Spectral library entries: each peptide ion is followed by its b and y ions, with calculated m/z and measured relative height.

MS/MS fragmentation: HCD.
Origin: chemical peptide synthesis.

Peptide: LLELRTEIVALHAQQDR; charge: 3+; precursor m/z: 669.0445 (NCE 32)
(175.1190 29) [y1]
(227.1754 9) [b2]
(290.1459 1) [y2]
(356.2180 2) [b3]
(377.6832 75) [y6²⁺]
(418.2045 6) [y3]
(428.2504 11) [b7²⁺]
(434.2252 14) [y7²⁺]
(469.7438 10) [y8²⁺]
(484.7924 8) [b8²⁺]
(519.2780 3) [y9²⁺]
(534.3266 7) [b9²⁺]
(546.2631 30) [y4]
(569.8452 7) [b10²⁺]
(575.8200 2) [y10²⁺]
(617.3002 100) [y5]
(625.4032 1) [b5]
(694.9166 15) [b12²⁺]
(730.4352 7) [b13²⁺]
(754.3591 71) [y6]
(794.4645 2) [b14²⁺]
(825.4577 5) [y14²⁺]
(855.4935 27) [b7]
(858.4938 2) [b15²⁺]
(867.4431 21) [y7]
(889.9790 15) [y15²⁺]
(916.0073 8) [b16²⁺]
(938.4802 21) [y8]
(946.5211 6) [y16²⁺]
(968.5775 32) [b8]
(1037.5487 2) [y9]
(1067.6459 15) [b9]
(1138.6830 40) [b10]
(1251.7671 42) [b11]

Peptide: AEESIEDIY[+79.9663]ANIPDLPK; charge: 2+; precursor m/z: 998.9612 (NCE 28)
(201.0870 23) [b2]
(244.1656 31) [y2]
(330.1296 14) [b3]
(357.2496 5) [y3]
(417.1616 7) [b4]
(569.3293 100) [y5]
(682.4134 7) [y6]
(774.3152 6) [b7]
(796.4564 7) [y7]
(867.4935 24) [y8]
(1110.5231 51) [y9]
(1223.6072 22) [y10]
(1338.6342 38) [y11]
(1467.6768 31) [y12]

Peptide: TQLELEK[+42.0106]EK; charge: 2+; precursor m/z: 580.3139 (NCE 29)
(147.1128 3) [y1]
(230.1135 71) [b2]
(276.1554 3) [y2]
(343.1976 9) [b3]
(446.2609 12) [y3]
(465.7608 1) [y7²⁺]
(472.2402 3) [b4]
(575.3035 14) [y4]
(688.3876 27) [y5]
(817.4302 40) [y6]
(930.5142 100) [y7]

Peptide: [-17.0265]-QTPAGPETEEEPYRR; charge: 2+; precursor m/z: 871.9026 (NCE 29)
(175.1190 82) [y1]
(310.1397 22) [b3]
(331.2201 6) [y2]
(381.1768 30) [b4]
(438.1983 27) [b5]
(489.7356 5) [y7²⁺]
(535.2511 10) [b6]
(540.2595 93) [y8²⁺]
(591.3362 91) [y4]
(653.3071 46) [y10²⁺]
(664.2937 28) [b7]
(681.8179 48) [y11²⁺]
(717.3364 5) [y12²⁺]
(720.3787 37) [y5]
(765.3414 11) [b8]
(765.8628 100) [y13²⁺]
(849.4213 29) [y6]
(894.3840 4) [b9]
(978.4639 6) [y7]
(1023.4266 4) [b10]
(1079.5116 7) [y8]
(1305.6069 9) [y10]
(1362.6284 3) [y11]
(1568.6864 30) [b14]

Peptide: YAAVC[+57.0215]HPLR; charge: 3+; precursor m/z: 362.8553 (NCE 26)
(175.1190 21) [y1]
(193.1315 4) [y3²⁺]
(235.1077 21) [b2]
(261.6610 15) [y4²⁺]
(288.2030 6) [y2]
(306.1448 5) [b3]
(341.6763 59) [y5²⁺]
(385.2558 100) [y3]
(391.2105 39) [y6²⁺]
(426.7291 54) [y7²⁺]
(462.2476 49) [y8²⁺]
(522.3147 63) [y4]
(682.3453 97) [y5]
(781.4138 22) [y6]
(852.4509 2) [y7]

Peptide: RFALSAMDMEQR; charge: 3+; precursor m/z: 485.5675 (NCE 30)
(175.1190 11) [y1]
(282.1339 2) [y4²⁺]
(303.1775 26) [y2]
(304.1768 5) [b2]
(375.2139 15) [b3]
(389.2074 1) [b7²⁺]
(432.2201 32) [y3]
(488.2980 20) [b4]
(563.2606 53) [y4]
(575.3300 31) [b5]
(646.3671 96) [b6]
(678.2875 100) [y5]
(777.4076 8) [b7]
(809.3281 30) [y6]
(880.3652 5) [y7]
(892.4346 21) [b8]
(967.3972 4) [y8]

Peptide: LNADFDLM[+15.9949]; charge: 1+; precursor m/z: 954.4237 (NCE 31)
(166.0532 76) [y1]
(228.1343 77) [b2]
(279.1373 100) [y2]
(299.1714 44) [b3]
(394.1642 24) [y3]
(414.1983 61) [b4]
(541.2327 18) [y4]
(561.2667 14) [b5]
(676.2937 48) [b6]